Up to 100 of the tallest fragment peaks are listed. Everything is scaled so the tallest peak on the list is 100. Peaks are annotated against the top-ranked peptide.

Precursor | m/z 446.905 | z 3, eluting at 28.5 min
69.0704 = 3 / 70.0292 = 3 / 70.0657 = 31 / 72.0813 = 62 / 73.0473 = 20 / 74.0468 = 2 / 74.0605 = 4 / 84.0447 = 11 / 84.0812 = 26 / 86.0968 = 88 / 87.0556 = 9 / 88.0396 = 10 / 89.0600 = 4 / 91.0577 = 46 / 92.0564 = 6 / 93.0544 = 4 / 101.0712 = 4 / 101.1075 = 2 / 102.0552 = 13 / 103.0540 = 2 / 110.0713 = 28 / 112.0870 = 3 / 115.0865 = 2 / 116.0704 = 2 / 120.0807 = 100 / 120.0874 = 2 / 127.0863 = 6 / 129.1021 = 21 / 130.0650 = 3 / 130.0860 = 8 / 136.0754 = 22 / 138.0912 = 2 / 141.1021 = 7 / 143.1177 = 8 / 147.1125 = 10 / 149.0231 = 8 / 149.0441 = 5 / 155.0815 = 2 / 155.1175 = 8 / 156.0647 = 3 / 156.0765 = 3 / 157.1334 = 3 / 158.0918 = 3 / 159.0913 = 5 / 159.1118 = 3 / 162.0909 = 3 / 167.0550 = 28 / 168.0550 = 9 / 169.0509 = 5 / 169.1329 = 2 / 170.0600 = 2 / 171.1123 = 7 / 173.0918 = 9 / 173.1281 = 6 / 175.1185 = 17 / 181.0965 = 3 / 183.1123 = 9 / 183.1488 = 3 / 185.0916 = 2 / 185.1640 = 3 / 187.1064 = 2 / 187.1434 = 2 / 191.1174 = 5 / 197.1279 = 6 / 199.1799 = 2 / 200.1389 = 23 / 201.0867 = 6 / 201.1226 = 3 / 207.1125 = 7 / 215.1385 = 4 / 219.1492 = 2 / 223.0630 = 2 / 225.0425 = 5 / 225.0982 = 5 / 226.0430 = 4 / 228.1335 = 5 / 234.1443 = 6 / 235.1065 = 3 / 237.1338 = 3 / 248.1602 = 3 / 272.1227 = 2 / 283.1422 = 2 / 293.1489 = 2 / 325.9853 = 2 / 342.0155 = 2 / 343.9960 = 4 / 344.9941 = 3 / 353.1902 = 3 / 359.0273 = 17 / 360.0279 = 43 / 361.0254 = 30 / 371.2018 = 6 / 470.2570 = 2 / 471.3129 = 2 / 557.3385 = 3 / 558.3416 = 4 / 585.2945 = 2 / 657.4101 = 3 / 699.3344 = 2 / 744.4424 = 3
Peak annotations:
y1 +K 147.1125
y1²⁺ 74.0605
y2 +S 234.1443
y3 +H 371.2018
y5 +DV 585.2945
y5²⁺ 293.1489
y6 +N 699.3344
b2 +NL 228.1335
y1-H2O 129.1021
y1-NH3 130.0860
y3-H2O 353.1902
a1 87.0556
a2 200.1389
V immonium 72.0813
E-H2O immonium 84.0447
K-NH3 immonium 84.0812
L/I immonium 86.0968
D immonium 88.0396
K immonium 101.1075
E immonium 102.0552
H immonium 110.0713
Peptide matches: {"NLVAELNDVHSK": "90%"}
Modifications: none; Elemental formula: C57H95N17O20; Order taken from the database: N1-L2, V3-L6, D8-V9

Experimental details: The peptides come from proteins digested with trypsin. Fragmentation method: HCD.